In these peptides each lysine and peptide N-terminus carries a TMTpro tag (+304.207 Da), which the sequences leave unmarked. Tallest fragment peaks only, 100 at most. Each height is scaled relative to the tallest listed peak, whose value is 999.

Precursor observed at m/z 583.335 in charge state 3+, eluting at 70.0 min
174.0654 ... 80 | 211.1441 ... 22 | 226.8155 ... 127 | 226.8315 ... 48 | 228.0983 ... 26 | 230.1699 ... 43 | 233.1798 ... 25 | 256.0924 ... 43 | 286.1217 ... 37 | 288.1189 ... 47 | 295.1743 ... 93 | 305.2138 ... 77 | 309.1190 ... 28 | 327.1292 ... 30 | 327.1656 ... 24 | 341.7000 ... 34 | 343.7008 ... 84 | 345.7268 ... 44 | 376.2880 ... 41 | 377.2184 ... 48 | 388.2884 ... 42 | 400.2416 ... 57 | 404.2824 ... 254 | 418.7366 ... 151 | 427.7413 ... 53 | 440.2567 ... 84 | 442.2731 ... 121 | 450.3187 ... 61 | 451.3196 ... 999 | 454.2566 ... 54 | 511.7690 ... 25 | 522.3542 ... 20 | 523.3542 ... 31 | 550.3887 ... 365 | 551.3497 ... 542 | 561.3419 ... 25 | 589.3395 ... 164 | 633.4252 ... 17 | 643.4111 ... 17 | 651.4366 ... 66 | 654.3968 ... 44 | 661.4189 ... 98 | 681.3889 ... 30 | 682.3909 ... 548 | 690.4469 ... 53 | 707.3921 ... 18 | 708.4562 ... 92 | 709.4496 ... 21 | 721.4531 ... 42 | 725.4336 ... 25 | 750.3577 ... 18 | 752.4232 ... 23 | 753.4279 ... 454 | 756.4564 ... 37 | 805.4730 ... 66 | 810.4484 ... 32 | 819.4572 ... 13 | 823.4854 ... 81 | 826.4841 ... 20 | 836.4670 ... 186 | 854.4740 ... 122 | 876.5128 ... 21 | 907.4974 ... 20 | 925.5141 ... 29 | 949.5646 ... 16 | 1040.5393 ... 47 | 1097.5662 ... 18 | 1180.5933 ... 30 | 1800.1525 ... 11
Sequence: VFMATAN[Deamidated]GTVK, 0.99
Calculated mass: 1746.9835 Da
Explained intensity: 68%
Observed mass: 1746.983 Da
Residues the ladder does not order: none
Fragment matches:
451.32  y1
550.39  y2
651.44  y3
708.46  y4
823.49  y5
404.28  b1
551.35  b2
682.39  b3
753.43  b4
854.47  b5
925.51  b6
1040.54  b7
1097.57  b8
633.43  y3-H2O
690.45  y4-H2O
345.73  y4-H2O^2
805.47  y5-H2O
876.51  y6-H2O
836.47  b5-H2O
907.50  b6-H2O
1180.59  b9-H2O
376.29  a1
523.35  a2
654.40  a3
725.43  a4
826.48  a5
288.12  internal TAN[Deamidated]
305.21  whole tag

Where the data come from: The proteins underwent trypsin digestion. The spectra were recorded on Orbitrap Fusion Lumos.